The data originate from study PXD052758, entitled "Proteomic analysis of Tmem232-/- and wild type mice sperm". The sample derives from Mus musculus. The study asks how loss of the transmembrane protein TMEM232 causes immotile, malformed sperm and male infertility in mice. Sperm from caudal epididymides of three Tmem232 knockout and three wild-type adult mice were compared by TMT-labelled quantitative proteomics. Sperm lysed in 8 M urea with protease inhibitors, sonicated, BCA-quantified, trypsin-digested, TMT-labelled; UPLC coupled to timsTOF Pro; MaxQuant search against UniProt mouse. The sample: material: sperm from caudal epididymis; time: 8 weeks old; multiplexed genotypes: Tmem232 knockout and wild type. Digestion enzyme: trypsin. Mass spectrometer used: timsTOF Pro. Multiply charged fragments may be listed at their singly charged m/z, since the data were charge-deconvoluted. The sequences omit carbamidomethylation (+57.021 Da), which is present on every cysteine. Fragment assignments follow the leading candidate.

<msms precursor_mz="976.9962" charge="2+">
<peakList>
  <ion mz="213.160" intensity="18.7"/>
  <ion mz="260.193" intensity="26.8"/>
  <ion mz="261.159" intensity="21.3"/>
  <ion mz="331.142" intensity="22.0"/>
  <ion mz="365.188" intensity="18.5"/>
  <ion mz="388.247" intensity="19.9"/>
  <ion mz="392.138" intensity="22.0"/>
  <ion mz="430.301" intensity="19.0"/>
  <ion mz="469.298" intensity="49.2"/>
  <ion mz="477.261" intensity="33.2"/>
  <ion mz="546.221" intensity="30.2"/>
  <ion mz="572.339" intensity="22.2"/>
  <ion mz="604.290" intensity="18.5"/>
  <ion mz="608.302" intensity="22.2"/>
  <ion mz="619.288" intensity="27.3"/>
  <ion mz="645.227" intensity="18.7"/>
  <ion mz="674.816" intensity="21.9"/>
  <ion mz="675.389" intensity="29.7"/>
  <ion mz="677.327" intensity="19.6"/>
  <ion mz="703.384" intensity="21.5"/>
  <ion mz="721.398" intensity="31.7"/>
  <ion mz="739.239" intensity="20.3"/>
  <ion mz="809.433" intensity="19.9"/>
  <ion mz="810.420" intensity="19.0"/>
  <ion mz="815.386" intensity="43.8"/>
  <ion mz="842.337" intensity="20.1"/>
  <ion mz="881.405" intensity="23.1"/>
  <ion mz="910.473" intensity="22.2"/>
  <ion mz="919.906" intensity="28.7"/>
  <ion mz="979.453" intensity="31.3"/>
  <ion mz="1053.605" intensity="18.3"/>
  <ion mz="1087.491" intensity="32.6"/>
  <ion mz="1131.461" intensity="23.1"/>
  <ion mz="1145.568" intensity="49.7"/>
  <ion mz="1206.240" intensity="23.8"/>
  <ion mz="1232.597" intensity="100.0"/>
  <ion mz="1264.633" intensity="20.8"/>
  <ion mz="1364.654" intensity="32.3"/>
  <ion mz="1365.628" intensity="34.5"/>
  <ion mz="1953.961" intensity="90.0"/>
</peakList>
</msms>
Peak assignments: 260.19 (y_2+), 1145.57 (y_10+), 1232.60 (y_11+), 721.40 (b_6+), 608.30 (y_11-NH3++), 572.34 (b_5-H2O+), 703.38 (b_6-H2O+)
Call: LLSLYMSPESSEDLQLK (60%); or something unlisted (40%)